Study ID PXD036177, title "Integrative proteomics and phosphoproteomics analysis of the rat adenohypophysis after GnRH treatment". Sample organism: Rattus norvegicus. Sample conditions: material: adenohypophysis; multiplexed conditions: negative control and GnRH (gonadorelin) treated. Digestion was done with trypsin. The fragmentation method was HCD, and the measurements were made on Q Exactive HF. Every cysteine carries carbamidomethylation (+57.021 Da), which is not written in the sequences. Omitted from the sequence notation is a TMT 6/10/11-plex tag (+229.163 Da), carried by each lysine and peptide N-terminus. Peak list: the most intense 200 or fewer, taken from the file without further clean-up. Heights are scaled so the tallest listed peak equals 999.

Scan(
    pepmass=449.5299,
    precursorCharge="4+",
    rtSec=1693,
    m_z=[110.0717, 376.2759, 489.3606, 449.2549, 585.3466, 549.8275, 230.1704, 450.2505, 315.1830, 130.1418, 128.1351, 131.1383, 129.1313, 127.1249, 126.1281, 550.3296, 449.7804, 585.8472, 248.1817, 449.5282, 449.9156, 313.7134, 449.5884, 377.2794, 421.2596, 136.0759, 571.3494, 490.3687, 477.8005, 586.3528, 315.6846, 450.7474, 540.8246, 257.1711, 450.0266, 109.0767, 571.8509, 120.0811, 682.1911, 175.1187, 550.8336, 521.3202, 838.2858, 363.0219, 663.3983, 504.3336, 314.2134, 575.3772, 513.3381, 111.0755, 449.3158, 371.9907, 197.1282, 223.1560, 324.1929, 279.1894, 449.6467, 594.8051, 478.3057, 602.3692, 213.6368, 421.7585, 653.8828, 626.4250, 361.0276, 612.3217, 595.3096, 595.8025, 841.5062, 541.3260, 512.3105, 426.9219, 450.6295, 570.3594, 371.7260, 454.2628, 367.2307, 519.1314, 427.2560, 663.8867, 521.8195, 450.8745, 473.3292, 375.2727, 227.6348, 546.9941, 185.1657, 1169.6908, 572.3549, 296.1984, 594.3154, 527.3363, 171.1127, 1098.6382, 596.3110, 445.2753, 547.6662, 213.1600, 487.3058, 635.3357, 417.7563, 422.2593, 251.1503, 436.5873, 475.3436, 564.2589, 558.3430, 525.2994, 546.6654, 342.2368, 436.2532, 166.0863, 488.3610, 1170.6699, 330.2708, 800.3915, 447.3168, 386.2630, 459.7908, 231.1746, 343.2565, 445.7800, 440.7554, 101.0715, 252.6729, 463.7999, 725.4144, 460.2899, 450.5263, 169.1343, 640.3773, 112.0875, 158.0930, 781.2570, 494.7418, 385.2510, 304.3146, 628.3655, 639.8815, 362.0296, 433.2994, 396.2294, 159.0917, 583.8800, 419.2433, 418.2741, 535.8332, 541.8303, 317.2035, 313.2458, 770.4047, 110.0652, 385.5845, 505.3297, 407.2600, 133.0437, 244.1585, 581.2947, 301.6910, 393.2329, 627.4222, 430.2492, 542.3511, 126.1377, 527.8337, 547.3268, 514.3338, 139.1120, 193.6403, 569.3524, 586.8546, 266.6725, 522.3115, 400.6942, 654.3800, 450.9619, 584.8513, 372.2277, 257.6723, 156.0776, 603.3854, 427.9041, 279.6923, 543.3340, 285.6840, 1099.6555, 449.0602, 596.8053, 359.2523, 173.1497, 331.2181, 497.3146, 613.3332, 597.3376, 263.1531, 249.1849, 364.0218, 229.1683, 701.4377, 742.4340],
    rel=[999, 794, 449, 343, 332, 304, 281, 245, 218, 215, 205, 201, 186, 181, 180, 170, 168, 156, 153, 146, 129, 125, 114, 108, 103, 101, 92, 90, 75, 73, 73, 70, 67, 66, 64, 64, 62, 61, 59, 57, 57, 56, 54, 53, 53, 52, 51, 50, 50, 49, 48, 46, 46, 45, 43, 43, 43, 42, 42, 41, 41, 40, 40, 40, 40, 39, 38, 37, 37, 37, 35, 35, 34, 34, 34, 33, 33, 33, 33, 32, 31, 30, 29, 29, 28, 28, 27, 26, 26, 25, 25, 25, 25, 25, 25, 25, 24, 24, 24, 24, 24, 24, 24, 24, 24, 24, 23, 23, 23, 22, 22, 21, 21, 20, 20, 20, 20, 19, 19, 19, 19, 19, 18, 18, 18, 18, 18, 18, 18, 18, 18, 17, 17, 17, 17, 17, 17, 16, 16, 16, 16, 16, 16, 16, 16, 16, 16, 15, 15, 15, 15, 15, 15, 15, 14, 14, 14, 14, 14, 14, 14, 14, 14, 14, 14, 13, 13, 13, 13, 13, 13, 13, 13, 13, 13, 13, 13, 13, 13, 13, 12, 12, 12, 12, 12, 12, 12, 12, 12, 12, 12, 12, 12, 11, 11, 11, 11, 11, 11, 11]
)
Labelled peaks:
376.2759: y1
489.3606: y2
626.4250: y3
313.7134: y3^2
527.3363: y8^2
583.8800: y9^2
193.6403: b1^2
514.3338: b2
315.1830: b3^2
371.7260: b4^2
841.5062: b5
421.2596: b5^2
477.8005: b6^2
521.3202: b7^2
549.8275: b8^2
1169.6908: b9
585.3466: b9^2
653.8828: b10^2
436.2532: b10^3
359.2523: y1-NH3
725.4144: b4-NH3
512.3105: b7-H2O^2
540.8246: b8-H2O^2
445.2753: precursor-NH3^4
449.5282: precursor^4
185.1657: int. IV-CO
213.1600: int. IV
223.1560: int. HI-CO
251.1503: int. HI
101.0715: imm(Q)
110.0717: imm(H)
112.0875: imm(R-NH3)
230.1704: cleaved tag
126.1281: reporter
127.1249: reporter
128.1351: reporter
129.1313: reporter
130.1418: reporter
131.1383: reporter
111.0755: imm(H)+i
231.1746: cleaved tag+i
314.2134: y3^2+i
315.6846: b3^2+i
372.2277: b4^2+i
377.2794: y1+i
421.7585: b5^2+i
422.2593: b5^2+2i
436.5873: b10^3+i
449.7804: precursor^4+i
478.3057: b6^2+i
490.3687: y2+i
521.8195: b7^2+i
527.8337: y8^2+i
541.3260: b8-H2O^2+i
541.8303: b8-H2O^2+2i
550.3296: b8^2+i
550.8336: b8^2+2i
585.8472: b9^2+i
586.3528: b9^2+2i
586.8546: b9^2+3i
654.3800: b10^2+i
Candidates:
1. RQDIVLSGAHIK (0.99)
Modifications: only the fixed ones
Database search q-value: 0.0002
Observed mass: 1794.090 Da
Stretches of unproven order: none